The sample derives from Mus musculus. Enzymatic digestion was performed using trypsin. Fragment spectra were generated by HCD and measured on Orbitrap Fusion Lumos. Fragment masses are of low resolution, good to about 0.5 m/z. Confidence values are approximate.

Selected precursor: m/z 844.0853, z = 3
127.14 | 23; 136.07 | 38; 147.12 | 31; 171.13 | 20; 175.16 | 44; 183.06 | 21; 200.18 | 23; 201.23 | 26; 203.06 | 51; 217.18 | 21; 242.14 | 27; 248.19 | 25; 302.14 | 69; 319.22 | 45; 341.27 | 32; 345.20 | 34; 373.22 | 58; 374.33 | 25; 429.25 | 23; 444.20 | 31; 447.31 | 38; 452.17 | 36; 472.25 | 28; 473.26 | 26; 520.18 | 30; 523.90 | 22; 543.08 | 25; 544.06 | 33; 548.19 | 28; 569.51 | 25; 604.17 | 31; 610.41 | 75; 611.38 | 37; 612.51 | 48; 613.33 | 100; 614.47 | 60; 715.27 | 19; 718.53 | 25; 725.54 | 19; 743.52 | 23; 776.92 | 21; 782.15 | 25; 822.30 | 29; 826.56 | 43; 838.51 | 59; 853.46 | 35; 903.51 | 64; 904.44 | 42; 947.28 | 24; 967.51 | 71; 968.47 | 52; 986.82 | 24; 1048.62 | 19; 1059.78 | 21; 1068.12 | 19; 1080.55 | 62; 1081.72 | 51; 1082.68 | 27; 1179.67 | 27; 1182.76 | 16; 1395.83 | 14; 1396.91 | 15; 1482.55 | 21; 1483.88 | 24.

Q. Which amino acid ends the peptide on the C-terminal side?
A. Lysine, K.

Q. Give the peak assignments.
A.
147.12	y1 +K
248.19	y2 +T
319.22	y3 +A
447.31	y4 +Q
610.41	y5 +Y
967.51	y8 +DEL
1080.55	y9 +L
1179.67	y10 +V
1395.83	y12 +SE
203.06	b2 +AM
302.14	b3 +V
373.22	b4 +A
472.25	b5 +V
718.53	b7 +FV
1048.62	b10 +DNT
429.25	y4-H2O
175.16	a2
136.07	imm Y
611.38	y5+i
968.47	y8+i
1081.72	y9+i
1396.91	y12+i

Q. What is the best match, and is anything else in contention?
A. AMVAVFVDNTSSEVLDELYQATK 99%

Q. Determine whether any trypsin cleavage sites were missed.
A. No site was missed.